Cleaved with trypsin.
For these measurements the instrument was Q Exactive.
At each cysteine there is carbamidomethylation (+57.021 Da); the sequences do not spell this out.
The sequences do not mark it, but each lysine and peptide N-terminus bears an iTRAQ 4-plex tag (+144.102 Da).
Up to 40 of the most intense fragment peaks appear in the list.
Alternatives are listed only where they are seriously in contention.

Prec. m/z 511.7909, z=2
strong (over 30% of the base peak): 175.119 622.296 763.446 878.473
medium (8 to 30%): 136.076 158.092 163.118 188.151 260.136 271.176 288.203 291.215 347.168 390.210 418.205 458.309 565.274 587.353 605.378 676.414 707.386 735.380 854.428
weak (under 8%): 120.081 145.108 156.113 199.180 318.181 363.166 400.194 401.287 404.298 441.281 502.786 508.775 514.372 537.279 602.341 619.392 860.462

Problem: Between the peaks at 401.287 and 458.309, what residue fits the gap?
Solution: Subtraction gives 57.022, which matches the residue mass of glycine (G) (57.021).

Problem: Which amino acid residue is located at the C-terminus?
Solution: R, that is, arginine.

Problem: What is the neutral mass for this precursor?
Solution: Evaluating 2 × (m/z − 1.00728) gives 1021.567 Da.

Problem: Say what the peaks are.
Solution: 175.119 = y1 +R, 288.203 = y2 +L, 401.287 = y3 +L, 458.309 = y4 +G, 605.378 = y5 +F, 676.414 = y6 +A, 763.446 = y7 +S, 260.136 = b1 +D, 347.168 = b2 +S, 418.205 = b3 +A, 565.274 = b4 +F, 622.296 = b5 +G, 735.380 = b6 +L, 158.092 = y1-NH3, 271.176 = y2-NH3, 441.281 = y4-NH3, 400.194 = b3-H2O, 390.210 = a3, 537.279 = a4, 707.386 = a6, 502.786 = precursor-H2O^2, 318.181 = int FGL, 363.166 = int SAFG, 120.081 = F immonium, 145.108 = whole tag

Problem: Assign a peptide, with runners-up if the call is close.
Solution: DSAFGLLR
How sure: very high
Alternatives: nothing close

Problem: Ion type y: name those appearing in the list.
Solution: y1, y2, y3, y4, y5, y6 and y7.

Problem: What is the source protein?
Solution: Serotransferrin (Tf, Q921I1), residues 316 to 323.